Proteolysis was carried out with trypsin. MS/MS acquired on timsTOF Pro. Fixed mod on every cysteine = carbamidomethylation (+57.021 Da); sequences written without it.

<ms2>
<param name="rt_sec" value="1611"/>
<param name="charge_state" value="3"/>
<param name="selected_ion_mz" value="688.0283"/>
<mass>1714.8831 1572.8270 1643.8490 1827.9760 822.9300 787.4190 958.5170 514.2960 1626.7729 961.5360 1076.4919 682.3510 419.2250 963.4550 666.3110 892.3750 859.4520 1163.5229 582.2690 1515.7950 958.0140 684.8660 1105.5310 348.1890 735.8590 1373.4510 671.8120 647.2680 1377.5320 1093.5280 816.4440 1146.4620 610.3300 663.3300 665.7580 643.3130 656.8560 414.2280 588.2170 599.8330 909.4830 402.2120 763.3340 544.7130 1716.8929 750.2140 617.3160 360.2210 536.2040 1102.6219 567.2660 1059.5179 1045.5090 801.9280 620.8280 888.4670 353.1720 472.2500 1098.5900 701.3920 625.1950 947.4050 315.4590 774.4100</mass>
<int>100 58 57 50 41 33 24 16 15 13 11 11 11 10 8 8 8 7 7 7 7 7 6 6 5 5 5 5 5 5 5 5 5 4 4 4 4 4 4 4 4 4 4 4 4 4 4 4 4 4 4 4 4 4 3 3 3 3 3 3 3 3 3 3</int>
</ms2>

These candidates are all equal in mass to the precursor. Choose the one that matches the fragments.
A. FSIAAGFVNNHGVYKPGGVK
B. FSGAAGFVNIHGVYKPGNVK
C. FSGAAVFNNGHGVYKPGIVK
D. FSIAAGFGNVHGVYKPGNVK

D. The matched b and y ions number 10 for A, 6 for B, 2 for C and 13 for D.

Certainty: 99%
Ions assigned: 360.2210 is y3; 514.2960 is y5; 961.5360 is y9; 1098.5900 is y10; 684.8660 is y13++; 1515.7950 is y14; 1572.8270 is y15; 1643.8490 is y16; 1714.8831 is y17; 1827.9760 is y18; 958.0140 is y19++; 348.1890 is b3; 419.2250 is b4; 472.2500 is b5-H2O; 682.3510 is p-NH3+++